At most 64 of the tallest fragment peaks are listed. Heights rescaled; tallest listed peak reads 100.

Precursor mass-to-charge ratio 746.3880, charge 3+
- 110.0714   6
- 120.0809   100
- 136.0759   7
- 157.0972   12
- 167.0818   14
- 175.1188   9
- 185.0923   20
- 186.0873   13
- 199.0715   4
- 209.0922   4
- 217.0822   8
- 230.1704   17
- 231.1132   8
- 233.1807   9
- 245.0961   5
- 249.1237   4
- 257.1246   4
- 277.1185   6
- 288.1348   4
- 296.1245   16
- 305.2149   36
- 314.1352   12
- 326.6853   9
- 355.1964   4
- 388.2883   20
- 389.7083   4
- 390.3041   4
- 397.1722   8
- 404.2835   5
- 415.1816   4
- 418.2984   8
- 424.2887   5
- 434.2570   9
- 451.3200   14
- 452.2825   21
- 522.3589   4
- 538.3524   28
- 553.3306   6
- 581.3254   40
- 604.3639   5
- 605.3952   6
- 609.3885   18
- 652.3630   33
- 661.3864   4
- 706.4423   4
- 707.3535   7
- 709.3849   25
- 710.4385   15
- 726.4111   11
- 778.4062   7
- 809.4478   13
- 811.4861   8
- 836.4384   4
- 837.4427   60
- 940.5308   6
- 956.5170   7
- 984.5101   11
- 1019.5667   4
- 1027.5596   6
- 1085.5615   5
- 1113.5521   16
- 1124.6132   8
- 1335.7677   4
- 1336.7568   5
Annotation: 538.3524 [y2]; 609.3885 [y3]; 710.4385 [y4]; 811.4861 [y5]; 940.5308 [y6]; 1027.5596 [y7]; 1124.6132 [y8]; 452.2825 [b1]; 581.3254 [b2]; 652.3630 [b3]; 709.3849 [b4]; 837.4427 [b5]; 984.5101 [b6]; 1113.5521 [b7]; 424.2887 [a1]; 553.3306 [a2]; 809.4478 [a5]; 956.5170 [a6]; 1085.5615 [a7]; 157.0972 [int PS-CO]; 167.0818 [int PS-H2O]; 185.0923 [int PS]; 186.0873 [int GQ]; 199.0715 [int SE-H2O]; 217.0822 [int SE]; 249.1237 [int FE-CO]; 257.1246 [int AGQ]; 277.1185 [int FE]; 296.1245 [int EPS-H2O]; 314.1352 [int EPS]; 415.1816 [int PSET]; 605.3952 [int TAK[+304.2071]]; 706.4423 [int TTAK[+304.2071]]; 120.0809 [imm. F]; 305.2149 [tag ion]
Match: [+304.2071]-FEAGQFEPSETTAK[+304.2071]S
ID confidence: high
Molecular formula: C87[13C]14H155N19[15N]4O33
Precursor error: -3.9 ppm
Explained intensity: 74%
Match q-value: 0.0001
Protein: Cytochrome c oxidase assembly factor 6 homolog (COA6, Q5JTJ3)
Protein positions: 111-125

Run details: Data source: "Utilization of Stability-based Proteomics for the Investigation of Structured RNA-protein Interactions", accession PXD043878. The origin of the sample is Homo sapiens. Proteolytic enzyme: trypsin. Tandem mass spectra were obtained on Orbitrap Exploris 480 by means of HCD fragmentation.